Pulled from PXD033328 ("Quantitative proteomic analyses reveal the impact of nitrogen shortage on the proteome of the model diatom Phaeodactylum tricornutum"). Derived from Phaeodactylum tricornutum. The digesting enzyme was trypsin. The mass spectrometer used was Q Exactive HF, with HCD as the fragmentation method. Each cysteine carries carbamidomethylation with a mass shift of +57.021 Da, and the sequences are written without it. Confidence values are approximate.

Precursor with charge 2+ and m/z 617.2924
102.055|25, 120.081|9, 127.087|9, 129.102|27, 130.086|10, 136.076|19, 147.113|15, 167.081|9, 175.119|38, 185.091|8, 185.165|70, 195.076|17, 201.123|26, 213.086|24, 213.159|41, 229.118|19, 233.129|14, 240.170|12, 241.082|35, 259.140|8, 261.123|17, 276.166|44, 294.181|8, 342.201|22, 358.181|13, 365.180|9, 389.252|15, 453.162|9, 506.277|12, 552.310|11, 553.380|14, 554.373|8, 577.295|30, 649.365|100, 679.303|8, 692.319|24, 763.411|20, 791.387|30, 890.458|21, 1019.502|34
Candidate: (pyro)-QEETNPYITR - 0.99
Elemental formula: C53H80N14O20 | Precursor error: +2.4 ppm | Share of listed intensity explained: 39% | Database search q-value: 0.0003 | From protein: Aconitate hydratase B (PHATRDRAFT_26290, B7FUR4) | Residues: 178-187 | Protein's organism: Phaeodactylum tricornutum | Order not shown by the fragments: Q1-E2, E3-T4
Peak identities: 102.055 (E immonium) | 136.076 (Y immonium) | 175.119 (y1) | 213.086 (a2) | 241.082 (b2) | 259.140 (y2-NH3) | 276.166 (y2) | 389.252 (y3) | 453.162 (b4-H2O) | 552.310 (y4) | 649.365 (y5) | 763.411 (y6)